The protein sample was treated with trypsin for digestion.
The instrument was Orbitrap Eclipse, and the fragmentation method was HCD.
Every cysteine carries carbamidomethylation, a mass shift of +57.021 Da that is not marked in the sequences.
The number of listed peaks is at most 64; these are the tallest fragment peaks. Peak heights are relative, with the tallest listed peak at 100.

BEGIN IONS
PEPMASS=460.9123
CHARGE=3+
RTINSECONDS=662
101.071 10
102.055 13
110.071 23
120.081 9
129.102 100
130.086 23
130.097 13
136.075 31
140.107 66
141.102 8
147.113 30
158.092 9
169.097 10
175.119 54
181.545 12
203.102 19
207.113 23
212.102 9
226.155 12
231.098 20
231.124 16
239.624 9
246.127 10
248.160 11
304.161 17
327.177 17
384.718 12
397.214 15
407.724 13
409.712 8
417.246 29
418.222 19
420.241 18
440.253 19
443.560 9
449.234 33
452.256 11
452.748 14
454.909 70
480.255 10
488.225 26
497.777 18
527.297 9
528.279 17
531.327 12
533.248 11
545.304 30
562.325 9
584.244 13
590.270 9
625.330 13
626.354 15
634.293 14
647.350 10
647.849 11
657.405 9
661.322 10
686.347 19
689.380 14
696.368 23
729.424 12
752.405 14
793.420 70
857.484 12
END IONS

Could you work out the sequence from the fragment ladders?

In neutral form, the 3+ precursor at m/z 460.9123 has a mass of 1379.715 Da.

Take water plus a proton (19.018) as the start and read the y series from the C-terminus:
y1 175.119: +156.101 = R
y2 304.161: +129.042 = E
y3 417.246: +113.085 = L/I
y4 545.304: +128.058 = Q
y ion 729.424: +184.120 = perhaps A + L/I (order unknown)
y ion 857.484: +128.060 = Q
Gap from the last y ion to MH+: 523.24 = residues not identified by this step

Combined: <523.24>Q<184.120>QLER. These steps give only the mass of each gap. I and L are not distinguished.

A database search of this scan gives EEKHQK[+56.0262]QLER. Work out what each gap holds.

Gap 523.24 -> EEKH (523.239)
Gap 184.120 -> K[+56.0262] (184.121)
The peptide's calculated mass is 1379.716 Da.

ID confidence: 90%
Assignments: 175.119: y(1) +R, 304.161: y(2) +E, 417.246: y(3) +L, 545.304: y(4) +Q, 729.424: y(5) +K[+56.0262], 857.484: y(6) +Q, 497.777: y(7)++ +H, 158.092: y(1)-NH3, 527.297: y(4)-H2O, 528.279: y(4)-NH3, 420.241: y(6)-H2O++, 634.293: b(5)-H2O, 409.712: b(6)-H2O++, 102.055: a(1), 231.098: a(2), 454.909: p-H2O+++, 101.071: imm Q, 110.071: imm H